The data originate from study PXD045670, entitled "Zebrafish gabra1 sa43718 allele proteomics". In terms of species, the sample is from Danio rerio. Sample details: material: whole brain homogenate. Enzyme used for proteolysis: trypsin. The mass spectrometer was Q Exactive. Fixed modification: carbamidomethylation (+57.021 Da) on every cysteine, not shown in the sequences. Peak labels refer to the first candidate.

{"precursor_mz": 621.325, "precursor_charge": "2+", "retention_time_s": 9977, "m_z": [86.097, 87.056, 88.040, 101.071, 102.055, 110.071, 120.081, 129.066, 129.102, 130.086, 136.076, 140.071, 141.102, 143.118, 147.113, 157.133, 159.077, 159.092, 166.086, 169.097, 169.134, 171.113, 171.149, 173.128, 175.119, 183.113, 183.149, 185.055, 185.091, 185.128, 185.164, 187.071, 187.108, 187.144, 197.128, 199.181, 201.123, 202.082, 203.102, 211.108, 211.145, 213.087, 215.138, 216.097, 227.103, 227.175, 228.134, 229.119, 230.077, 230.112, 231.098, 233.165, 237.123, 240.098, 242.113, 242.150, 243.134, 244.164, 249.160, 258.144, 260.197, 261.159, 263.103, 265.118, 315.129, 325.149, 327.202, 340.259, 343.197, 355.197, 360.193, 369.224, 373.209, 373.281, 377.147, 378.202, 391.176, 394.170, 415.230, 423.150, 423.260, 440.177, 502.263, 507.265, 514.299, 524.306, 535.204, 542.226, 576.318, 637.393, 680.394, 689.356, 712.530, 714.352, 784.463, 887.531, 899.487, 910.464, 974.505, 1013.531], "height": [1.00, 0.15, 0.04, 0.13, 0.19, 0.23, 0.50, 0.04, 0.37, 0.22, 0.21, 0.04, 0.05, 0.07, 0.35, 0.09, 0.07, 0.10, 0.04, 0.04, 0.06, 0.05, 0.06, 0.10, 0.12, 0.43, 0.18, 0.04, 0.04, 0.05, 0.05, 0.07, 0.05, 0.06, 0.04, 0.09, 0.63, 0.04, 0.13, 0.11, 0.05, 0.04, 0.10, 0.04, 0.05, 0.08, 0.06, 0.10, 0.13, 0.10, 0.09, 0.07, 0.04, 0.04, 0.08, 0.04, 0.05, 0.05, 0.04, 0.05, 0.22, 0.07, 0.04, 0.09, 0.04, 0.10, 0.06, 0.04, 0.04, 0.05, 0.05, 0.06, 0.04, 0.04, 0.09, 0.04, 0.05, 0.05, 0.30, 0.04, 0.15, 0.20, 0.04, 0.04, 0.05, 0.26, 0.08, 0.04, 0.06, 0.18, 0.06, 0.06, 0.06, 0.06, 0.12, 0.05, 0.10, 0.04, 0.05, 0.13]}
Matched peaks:
86.097,Imm-L/I
87.056,Imm-N
88.040,Imm-D
102.055,a1
120.081,Imm-F
129.102,y1-H2O
130.086,y1-NH3
136.076,Imm-Y
147.113,y1
187.144,internal IT-CO
197.128,internal IT-H2O
201.123,a2
202.082,internal ND-CO
211.108,b2-H2O
215.138,internal IT
229.119,b2
230.077,internal ND
233.165,internal FI-CO
237.123,internal TY-CO
260.197,y2
261.159,internal FI
263.103,internal DF
265.118,internal TY
325.149,b3-H2O
360.193,internal ITY-H2O
377.147,internal NDF
378.202,internal ITY
423.260,y3
440.177,b4-H2O
507.265,y8^2
524.306,y4
637.393,y5
784.463,y6
899.487,y7
1013.531,y8
Possible sequences:
1) EVNDFITYLK (prob. 99%)
Modified residues: none
Intensity explained: 57%
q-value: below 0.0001
Measured neutral mass: 1240.635 Da